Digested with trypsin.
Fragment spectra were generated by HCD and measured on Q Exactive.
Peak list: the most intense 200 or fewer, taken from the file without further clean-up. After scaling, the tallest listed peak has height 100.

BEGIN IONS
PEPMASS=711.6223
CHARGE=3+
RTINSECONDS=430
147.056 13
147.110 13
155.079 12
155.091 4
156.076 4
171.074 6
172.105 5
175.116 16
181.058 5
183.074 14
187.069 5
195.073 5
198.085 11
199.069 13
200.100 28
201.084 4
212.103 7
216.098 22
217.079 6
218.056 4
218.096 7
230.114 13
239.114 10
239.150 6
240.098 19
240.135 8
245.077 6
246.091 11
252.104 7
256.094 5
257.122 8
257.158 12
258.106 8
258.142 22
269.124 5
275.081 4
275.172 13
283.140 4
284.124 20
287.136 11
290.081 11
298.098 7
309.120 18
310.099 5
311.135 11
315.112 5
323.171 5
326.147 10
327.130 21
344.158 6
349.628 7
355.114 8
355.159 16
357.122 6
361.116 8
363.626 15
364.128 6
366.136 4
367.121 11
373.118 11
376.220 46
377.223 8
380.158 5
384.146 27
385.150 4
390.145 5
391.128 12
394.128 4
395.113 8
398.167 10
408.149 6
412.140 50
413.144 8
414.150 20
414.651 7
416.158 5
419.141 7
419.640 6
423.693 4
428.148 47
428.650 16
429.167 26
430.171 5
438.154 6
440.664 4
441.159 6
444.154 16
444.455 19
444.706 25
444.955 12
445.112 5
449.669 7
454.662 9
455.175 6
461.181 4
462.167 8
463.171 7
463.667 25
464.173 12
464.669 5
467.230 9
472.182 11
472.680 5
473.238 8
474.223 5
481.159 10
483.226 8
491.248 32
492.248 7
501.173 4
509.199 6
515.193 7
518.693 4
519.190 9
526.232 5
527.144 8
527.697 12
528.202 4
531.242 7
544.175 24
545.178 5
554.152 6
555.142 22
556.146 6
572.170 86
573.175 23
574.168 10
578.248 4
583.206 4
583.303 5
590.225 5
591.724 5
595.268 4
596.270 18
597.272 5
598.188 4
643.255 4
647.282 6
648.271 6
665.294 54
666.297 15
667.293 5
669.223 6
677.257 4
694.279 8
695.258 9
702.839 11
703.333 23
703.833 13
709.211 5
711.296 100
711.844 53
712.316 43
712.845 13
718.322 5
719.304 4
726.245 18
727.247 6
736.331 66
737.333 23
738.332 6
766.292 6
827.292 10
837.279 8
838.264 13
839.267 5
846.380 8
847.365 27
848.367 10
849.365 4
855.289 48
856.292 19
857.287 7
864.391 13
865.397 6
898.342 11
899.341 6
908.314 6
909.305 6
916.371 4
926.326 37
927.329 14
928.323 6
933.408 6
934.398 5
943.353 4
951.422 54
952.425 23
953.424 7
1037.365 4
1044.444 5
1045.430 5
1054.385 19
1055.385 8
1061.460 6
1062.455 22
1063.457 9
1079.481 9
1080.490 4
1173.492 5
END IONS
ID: C[+57.0215]GGHC[+57.0215]PGEAQQSQAC[+71.0371]DTQK
Probability correct: 0.90
Monoisotopic mass: 2131.8470 Da
Error: -0.9 ppm
Explained intensity: 55%
Bond coverage: 15 of 18
Peak labels: 572.170 -> b5 | 736.331 -> y6 | 665.294 -> y5 | 951.422 -> y8 | 412.140 -> b4 | 855.289 -> b8 | 428.148 -> b8 2+ | 376.220 -> y3 | 926.326 -> b9 | 491.248 -> y4 | 384.146 -> a4 | 847.365 -> y7-NH3 | 463.667 -> b9 2+ | 544.175 -> a5 | 573.175 -> b5 M+1 | 737.333 -> y6 M+1 | 952.425 -> y8 M+1 | 1062.455 -> y9-NH3 | 216.098 -> int. QS | 258.142 -> y2-NH3 | 284.124 -> int. PGE | 856.292 -> b8 M+1 | 1054.385 -> b10 | 726.245 -> b7 | 428.650 -> b8 2+ M+1 | 444.154 -> int. C[+57.0215]PGE | 666.297 -> y5 M+1 | 363.626 -> b7 2+ | 927.329 -> b9 M+1 | 230.114 -> int. TQ | 864.391 -> y7 | 275.172 -> y2 | 391.128 -> int. C[+71.0371]DT | 464.173 -> b9 2+ M+1 | 527.697 -> b10 2+ | 290.081 -> int. C[+71.0371]D | 287.136 -> int. SQA | 246.091 -> int. AC[+71.0371] | 373.118 -> int. C[+71.0371]DT-H2O | 326.147 -> int. QQS-H2O | 848.367 -> y7-NH3 M+1 | 827.292 -> a8 | 1063.457 -> y9-NH3 M+1 | 1079.481 -> y9 | 519.190 -> int. C[+71.0371]DTQ | 454.662 -> b9-H2O 2+ | 846.380 -> y7-H2O | 413.144 -> b4 M+1 | 377.223 -> y3 M+1 | 1055.385 -> b10 M+1 | 361.116 -> int. AC[+71.0371]D | 837.279 -> b8-H2O | 473.238 -> y4-H2O | 462.167 -> int. AC[+71.0371]DT | 419.141 -> b8-H2O 2+ | 953.424 -> y8 M+2 | 212.103 -> int. TQ-H2O | 492.248 -> y4 M+1 | 531.242 -> y9-H2O 2+ | 298.098 -> int. HC[+57.0215] | 218.096 -> int. AC[+71.0371]-CO | 933.408 -> y8-H2O | 419.640 -> b8-H2O 2+ M+1 | 908.314 -> b9-H2O | 648.271 -> y5-NH3 | 364.128 -> b7 2+ M+1 | 727.247 -> b7 M+1 | 738.332 -> y6 M+2 | 865.397 -> y7 M+1 | 344.158 -> int. QQS | 647.282 -> y5-H2O | 669.223 -> b6 | 591.724 -> b11 2+ | 315.112 -> int. C[+57.0215]PG | 934.398 -> y8-NH3 | 545.178 -> a5 M+1 | 474.223 -> y4-NH3 | 269.124 -> int. SQA-H2O | 718.322 -> y6-H2O | 461.181 -> int. SQAC[+71.0371] | 385.150 -> a4 M+1 | 423.693 -> y7-H2O 2+ | 1080.490 -> y9 M+1 | 1037.365 -> b10-NH3 | 518.693 -> b10-H2O 2+ | 849.365 -> y7-NH3 M+2 | 528.202 -> b10 2+ M+1 | 595.268 -> y10-H2O 2+ | 719.304 -> y6-NH3 | 275.081 -> b3 | 394.128 -> b4-H2O